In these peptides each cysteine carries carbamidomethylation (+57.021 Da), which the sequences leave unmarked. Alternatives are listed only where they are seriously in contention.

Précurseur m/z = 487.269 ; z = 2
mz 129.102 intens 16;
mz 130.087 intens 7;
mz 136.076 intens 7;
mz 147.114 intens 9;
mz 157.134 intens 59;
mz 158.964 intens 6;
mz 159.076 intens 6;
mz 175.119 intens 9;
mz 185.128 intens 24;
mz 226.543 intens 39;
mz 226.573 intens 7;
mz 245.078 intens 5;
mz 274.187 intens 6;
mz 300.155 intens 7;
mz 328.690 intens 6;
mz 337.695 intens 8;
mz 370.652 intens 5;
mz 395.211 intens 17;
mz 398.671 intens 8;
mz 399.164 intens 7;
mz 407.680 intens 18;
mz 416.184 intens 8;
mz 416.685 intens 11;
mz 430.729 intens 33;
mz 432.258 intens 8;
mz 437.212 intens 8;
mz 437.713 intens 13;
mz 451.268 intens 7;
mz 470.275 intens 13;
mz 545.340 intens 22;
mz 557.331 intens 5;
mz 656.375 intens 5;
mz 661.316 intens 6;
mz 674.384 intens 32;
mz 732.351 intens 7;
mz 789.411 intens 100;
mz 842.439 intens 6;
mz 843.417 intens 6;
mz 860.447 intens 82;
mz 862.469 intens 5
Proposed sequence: LADELREK
Estimated probability: 99%
Modified residues: none
Theoretical neutral mass: 972.5240 Da
Matched intensity: 69%
Assignments: y1-H2O 129.102, y1-NH3 130.087, y1 147.114, a2 157.134, b2 185.128, DE internal 245.078, b3 300.155, y5-H2O++ 328.690, y5++ 337.695, y6++ 395.211, y7++ 430.729, y3 432.258, y4 545.340, y5-H2O 656.375, y5 674.384, y6 789.411, y7-H2O 842.439, y7-NH3 843.417, y7 860.447

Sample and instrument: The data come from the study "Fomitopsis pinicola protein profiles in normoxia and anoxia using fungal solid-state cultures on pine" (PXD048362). Sample species: Fomitopsis pinicola. Enzymatic digestion was performed using trypsin. The measurements were made on Orbitrap Exploris 480.